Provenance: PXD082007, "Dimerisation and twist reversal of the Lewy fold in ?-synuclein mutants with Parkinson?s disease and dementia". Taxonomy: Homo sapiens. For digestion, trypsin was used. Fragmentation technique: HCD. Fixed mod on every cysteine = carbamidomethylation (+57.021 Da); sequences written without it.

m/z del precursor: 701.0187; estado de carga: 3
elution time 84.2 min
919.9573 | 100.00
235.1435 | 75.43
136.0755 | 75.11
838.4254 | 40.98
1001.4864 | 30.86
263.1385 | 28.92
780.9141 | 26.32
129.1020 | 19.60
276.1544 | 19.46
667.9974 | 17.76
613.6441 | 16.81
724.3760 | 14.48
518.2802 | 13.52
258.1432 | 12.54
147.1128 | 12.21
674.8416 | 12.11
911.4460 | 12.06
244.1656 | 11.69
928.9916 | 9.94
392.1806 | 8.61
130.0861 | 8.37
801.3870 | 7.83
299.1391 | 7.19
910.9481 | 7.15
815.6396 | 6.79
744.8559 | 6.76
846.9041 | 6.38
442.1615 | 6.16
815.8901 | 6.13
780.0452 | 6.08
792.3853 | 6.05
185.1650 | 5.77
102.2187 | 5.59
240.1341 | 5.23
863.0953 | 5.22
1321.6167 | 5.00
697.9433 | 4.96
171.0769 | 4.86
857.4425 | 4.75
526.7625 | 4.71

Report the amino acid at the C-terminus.
Lysine, symbol K.

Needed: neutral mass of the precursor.
2100.034 Da, i.e. (m/z − 1.00728) × 3.

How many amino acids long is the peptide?
Number of residues: 17.

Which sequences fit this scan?
1. VYYDLVKERSSQDLEEK | 99%

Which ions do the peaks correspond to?
129.1020 → y1-H2O+
130.0861 → y1-NH3+
136.0755 → Imm-Y
147.1128 → y1+
235.1435 → a2+
258.1432 → y2-H2O+
263.1385 → b2+
276.1544 → y2+
392.1806 → internal YDL
442.1615 → internal YYD
518.2802 → y4+
613.6441 → y15+++
667.9974 → y16+++
674.8416 → y11++
724.3760 → y12++
780.9141 → y13++
792.3853 → b13++
838.4254 → y14++
910.9481 → y15-H2O++
911.4460 → y15-NH3++
919.9573 → y15++
1001.4864 → y16++